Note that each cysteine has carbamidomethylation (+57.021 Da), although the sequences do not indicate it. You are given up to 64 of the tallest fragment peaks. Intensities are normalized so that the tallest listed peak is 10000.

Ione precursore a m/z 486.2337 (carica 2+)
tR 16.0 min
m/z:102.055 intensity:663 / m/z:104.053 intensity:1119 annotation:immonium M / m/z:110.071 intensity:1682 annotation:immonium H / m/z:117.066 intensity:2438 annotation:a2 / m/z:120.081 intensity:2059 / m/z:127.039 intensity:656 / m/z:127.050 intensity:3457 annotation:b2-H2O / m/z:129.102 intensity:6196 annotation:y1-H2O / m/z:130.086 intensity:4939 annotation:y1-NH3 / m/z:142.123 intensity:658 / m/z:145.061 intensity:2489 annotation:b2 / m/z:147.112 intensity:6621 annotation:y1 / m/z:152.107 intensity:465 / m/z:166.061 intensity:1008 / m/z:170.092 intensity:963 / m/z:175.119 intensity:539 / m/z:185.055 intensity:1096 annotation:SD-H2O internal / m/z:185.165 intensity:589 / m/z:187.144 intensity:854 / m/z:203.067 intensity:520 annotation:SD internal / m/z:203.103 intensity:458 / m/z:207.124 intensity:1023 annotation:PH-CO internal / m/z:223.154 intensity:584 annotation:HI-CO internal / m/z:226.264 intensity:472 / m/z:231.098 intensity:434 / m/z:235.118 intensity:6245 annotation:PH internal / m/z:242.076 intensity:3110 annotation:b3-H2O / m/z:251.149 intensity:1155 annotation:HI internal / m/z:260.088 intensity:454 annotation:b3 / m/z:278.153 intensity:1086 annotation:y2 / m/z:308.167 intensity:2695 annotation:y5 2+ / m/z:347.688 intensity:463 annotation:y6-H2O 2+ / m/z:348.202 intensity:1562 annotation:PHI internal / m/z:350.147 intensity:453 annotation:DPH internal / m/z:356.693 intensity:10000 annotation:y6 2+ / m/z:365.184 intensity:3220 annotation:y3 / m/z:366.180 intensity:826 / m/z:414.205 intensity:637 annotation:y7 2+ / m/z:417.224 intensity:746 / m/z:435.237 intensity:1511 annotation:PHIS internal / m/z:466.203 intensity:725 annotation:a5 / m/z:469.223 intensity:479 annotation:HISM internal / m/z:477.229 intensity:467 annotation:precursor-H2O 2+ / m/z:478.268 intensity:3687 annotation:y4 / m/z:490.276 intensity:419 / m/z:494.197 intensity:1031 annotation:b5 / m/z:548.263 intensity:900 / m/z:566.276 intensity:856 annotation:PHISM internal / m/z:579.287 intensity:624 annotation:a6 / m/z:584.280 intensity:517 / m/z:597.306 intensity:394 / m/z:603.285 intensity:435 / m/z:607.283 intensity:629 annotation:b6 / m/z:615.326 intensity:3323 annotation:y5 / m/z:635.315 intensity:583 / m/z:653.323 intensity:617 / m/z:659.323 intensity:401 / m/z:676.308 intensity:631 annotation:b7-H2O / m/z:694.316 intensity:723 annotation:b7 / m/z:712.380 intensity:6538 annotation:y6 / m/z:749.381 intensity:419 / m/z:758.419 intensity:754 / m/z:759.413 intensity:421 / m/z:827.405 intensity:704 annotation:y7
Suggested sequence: GSDPHISMK, confident, 99%
Elemental formula: C40H66N12O14S | Monoisotopic mass: 970.4542 Da | Error: -1.4 ppm | Intensity explained: 83% | Cleavage: one end was not made by the enzyme | Residues whose order the peaks leave open: G1-S2

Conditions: The protease used was trypsin. Data acquired on Orbitrap Exploris 480.